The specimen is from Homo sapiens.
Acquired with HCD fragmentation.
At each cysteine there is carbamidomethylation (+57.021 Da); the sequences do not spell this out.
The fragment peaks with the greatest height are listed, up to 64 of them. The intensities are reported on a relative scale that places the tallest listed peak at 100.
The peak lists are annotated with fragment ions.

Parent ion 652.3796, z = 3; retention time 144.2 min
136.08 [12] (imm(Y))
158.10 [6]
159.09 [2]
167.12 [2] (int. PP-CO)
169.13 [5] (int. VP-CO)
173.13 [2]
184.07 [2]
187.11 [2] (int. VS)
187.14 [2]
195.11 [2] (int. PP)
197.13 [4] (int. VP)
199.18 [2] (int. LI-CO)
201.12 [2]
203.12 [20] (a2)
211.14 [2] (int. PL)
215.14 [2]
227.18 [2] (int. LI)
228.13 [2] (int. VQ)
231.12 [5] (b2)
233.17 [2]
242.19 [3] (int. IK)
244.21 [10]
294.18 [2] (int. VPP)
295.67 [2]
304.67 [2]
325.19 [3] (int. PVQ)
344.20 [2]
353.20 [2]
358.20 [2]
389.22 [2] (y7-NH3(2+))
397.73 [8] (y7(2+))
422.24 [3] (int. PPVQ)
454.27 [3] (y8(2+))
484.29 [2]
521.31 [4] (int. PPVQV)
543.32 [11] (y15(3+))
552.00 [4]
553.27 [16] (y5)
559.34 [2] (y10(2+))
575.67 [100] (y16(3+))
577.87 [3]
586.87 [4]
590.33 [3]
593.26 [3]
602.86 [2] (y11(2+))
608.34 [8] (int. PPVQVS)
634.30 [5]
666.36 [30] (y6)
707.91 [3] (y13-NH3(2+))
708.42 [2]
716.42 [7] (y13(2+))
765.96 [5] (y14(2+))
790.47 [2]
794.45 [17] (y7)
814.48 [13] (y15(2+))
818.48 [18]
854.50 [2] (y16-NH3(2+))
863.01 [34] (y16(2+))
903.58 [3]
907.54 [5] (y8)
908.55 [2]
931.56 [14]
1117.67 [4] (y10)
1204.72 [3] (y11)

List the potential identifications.
MVPPVQVSPLIKLGRYSA, confident, 99%